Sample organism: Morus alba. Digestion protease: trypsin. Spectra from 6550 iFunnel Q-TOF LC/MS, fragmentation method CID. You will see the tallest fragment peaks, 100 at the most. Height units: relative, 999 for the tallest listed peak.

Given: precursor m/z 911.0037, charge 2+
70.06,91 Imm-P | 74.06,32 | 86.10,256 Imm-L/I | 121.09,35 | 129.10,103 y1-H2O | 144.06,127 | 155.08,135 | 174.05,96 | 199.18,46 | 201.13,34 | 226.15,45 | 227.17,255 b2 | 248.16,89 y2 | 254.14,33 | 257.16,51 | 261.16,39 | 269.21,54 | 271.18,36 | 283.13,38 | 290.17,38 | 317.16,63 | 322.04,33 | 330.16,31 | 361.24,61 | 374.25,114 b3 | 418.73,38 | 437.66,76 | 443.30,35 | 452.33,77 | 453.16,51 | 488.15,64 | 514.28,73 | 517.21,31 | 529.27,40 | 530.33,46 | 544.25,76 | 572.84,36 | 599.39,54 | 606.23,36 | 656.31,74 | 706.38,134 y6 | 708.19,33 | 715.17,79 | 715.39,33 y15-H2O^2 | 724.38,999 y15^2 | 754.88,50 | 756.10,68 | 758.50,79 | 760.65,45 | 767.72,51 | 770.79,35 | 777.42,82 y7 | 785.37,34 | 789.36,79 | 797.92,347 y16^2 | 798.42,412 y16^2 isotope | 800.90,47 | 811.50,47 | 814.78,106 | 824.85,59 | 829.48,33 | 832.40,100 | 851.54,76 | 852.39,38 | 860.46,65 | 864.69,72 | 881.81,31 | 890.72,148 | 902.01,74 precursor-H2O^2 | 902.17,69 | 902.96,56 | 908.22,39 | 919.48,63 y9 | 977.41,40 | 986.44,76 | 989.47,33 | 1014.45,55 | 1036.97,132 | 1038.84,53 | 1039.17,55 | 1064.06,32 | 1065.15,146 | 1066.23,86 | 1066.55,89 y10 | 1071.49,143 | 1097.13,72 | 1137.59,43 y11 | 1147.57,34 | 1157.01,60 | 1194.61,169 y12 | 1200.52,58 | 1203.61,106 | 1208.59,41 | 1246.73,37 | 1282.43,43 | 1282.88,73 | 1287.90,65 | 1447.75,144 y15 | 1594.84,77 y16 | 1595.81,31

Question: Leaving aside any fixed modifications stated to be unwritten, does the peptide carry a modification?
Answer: No.

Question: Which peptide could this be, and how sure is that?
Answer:
1. LIFPGVGAFAAAMDVLTK [99%]